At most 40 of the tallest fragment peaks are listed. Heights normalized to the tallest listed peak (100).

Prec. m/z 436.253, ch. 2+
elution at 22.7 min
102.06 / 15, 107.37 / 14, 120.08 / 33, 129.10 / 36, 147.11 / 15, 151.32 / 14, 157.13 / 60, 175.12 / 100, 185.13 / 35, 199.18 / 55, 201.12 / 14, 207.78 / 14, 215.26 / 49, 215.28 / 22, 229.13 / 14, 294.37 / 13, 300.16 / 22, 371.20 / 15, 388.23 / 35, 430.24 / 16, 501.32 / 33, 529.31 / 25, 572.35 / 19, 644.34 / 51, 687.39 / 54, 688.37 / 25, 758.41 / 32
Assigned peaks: 175.12 (y1 +R), 388.23 (y4 +AAA), 501.32 (y5 +L), 572.35 (y6 +A), 687.39 (y7 +D), 758.41 (y8 +A), 185.13 (b2 +LA), 300.16 (b3 +D), 371.20 (b4 +A), 229.13 (y2-NH3), 157.13 (a2)
Candidate sequences:
1. LADALAAAR (0.99)
PTMs: none
Formula: C37H66N12O12
Intensity explained: 50%
Cleavages seen: 6 of 8
Neutral mass: 870.491 Da

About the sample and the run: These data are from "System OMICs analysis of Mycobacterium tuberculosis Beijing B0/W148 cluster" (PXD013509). Sample source (organism): Mycobacterium tuberculosis. Sample details: material: cells; medium: Middlebrook 7H9 with OADC; extract: whole-cell lysate, in-gel trypsin digest. The protease here was trypsin. Note that the instrument was Q Exactive.